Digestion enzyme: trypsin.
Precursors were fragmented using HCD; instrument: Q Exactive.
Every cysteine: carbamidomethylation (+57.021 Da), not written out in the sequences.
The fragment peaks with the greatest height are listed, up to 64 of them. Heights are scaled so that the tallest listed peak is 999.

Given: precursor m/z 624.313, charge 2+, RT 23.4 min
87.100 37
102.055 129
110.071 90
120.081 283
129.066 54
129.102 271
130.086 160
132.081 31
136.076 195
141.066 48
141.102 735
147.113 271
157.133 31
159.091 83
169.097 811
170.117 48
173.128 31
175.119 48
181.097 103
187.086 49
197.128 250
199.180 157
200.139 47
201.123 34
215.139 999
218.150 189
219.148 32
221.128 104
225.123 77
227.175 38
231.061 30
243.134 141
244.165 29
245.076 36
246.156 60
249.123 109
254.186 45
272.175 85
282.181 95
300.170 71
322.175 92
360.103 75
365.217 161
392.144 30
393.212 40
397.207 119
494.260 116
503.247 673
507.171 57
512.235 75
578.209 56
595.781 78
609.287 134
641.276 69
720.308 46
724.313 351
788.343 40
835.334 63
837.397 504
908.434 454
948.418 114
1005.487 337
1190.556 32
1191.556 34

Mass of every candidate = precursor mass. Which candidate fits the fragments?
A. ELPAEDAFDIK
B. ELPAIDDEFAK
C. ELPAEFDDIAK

The answer is ELPAIDDEFAK, option B.

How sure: 99%
Ion assignments:
y1	147.11
y2	218.15
y3	365.22
y4	494.26
y5	609.29
y6	724.31
y7	837.40
y8	908.43
y9	1005.49
y9++	503.25
b2	243.13
y1-H2O	129.10
y1-NH3	130.09
y2-H2O	200.14
y2-NH3	201.12
b2-H2O	225.12
b3-H2O	322.18
b4-H2O	393.21
a1	102.06
a2	215.14
internal-PA-CO	141.10
internal-PA	169.10
internal-DD	231.06
internal-DE	245.08
internal-LPA	282.18
internal-DDE	360.10
internal-DEF	392.14
internal-PAID	397.21
internal-DDEF	507.17
internal-PAIDD	512.24
internal-PAIDDE	641.28
immonium F	120.08